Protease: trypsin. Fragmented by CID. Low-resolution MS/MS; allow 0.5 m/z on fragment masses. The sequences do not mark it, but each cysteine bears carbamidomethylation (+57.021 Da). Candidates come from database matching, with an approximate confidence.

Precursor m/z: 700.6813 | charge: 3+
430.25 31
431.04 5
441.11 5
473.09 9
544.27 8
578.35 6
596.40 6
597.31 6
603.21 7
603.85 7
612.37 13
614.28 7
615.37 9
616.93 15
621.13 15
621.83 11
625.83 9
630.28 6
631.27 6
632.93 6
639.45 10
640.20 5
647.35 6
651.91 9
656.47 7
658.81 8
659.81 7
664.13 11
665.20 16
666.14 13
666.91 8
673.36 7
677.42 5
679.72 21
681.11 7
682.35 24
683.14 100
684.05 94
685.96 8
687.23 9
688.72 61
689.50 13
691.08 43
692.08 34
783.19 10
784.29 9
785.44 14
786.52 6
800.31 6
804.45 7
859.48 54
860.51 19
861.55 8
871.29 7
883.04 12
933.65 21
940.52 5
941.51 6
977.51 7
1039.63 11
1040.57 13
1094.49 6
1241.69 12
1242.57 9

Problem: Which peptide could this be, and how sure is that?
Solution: FSTTVKDEEGM[+15.9949]PAFALVNK, probability 99%

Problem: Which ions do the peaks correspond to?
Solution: 430.25 (y8^2+) | 473.09 (y4) | 544.27 (y5) | 612.37 (b11-H2O^2+) | 621.13 (b11^2+) | 664.13 (b6) | 673.36 (y6-H2O) | 691.08 (y6) | 783.19 (y14^2+) | 859.48 (y8) | 860.51 (y8 M+1) | 883.04 (y16^2+) | 933.65 (y17^2+) | 1094.49 (b10)

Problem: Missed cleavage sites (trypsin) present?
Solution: 1 (after K6).

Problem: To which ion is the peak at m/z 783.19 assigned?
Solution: The peak at m/z 783.19 comes from y14^2+, that is, the last 14 residues (KDEEGMPAFALVNK), charge 2+.

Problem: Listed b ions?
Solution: b6, b10 and b11.

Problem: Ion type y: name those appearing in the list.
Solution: y4, y5, y6, y8, y14, y16 and y17.